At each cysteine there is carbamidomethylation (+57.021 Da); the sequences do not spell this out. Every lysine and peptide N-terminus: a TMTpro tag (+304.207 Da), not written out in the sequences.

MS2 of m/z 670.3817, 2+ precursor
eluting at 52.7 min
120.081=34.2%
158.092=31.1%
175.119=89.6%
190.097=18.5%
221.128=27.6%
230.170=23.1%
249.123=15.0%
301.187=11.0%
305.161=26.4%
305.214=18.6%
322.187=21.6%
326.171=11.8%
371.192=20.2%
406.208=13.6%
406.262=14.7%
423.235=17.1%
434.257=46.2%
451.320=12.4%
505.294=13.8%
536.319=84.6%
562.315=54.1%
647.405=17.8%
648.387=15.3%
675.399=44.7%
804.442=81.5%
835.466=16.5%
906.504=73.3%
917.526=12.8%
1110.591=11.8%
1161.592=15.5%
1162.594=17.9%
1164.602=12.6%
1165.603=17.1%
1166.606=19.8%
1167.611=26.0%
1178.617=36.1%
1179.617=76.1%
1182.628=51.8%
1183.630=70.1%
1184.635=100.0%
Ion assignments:
y1 175.12
y2 322.19
y3 423.24
y4 536.32
y7 835.47
y8 906.50
b1 434.26
b2 505.29
b3 562.32
b4 675.40
b5 804.44
b6 917.53
y1-NH3 158.09
y2-NH3 305.16
y3-NH3 406.21
a1 406.26
a4 647.41
int(TF-CO) 221.13
int(TF) 249.12
int(AGIE) 371.19
imm(F) 120.08
tag ion 305.21
Peptide: EAGIEITFR
Match confidence: firm, 99%
Alternatives: none close
Modified residues: only the fixed ones
Matched intensity: 59%
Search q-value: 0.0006
Protein match: Gamma-aminobutyric acid type B receptor subunit 1 (Gabbr1, Q9Z0U4)
Protein positions: 331-339
Observed mass: 1338.749 Da
Residues whose order the peaks leave open: none

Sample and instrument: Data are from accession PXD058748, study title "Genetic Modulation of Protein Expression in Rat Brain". Biological source: Rattus norvegicus. The sample: material: whole brain. Proteins were cut into peptides with trypsin. Fragmentation: HCD; instrument: Orbitrap Fusion.